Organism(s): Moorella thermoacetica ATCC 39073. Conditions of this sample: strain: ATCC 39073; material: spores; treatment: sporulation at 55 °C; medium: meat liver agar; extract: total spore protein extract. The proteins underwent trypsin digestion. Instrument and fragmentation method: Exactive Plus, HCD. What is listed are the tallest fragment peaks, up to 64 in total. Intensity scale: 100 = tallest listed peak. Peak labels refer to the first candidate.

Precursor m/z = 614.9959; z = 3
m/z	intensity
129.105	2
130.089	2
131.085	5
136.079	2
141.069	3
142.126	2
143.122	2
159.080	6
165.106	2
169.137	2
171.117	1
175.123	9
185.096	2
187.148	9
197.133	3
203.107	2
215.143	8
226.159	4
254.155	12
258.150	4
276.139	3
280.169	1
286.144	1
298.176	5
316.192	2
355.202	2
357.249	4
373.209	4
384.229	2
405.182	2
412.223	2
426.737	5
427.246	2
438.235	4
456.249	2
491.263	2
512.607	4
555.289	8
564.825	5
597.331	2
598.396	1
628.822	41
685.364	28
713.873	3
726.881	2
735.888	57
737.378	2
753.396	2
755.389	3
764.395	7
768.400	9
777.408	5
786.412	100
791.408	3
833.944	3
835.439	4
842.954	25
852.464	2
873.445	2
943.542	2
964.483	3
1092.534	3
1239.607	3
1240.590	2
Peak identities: y6 at 753.396 | y7 at 852.464 | y7++ at 426.737 | y8++ at 491.263 | y9++ at 555.289 | y10++ at 628.822 | y11++ at 685.364 | y12++ at 735.888 | y13++ at 786.412 | y14++ at 842.954 | b4 at 373.209 | y7-NH3 at 835.439 | y8-NH3 at 964.483 | y9-NH3 at 1092.534 | y10-NH3 at 1239.607 | y12-H2O++ at 726.881 | y13-H2O++ at 777.408 | y14-H2O++ at 833.944 | b5-H2O at 456.249
Leading candidate: GTITTIFQEVGYTTRR (secure)
Modified residues: none | Calculated monoisotopic mass: 1841.9636 Da | Error: +1.3 ppm | Share of listed intensity explained: 65% | Cleavages seen: 9 of 15 | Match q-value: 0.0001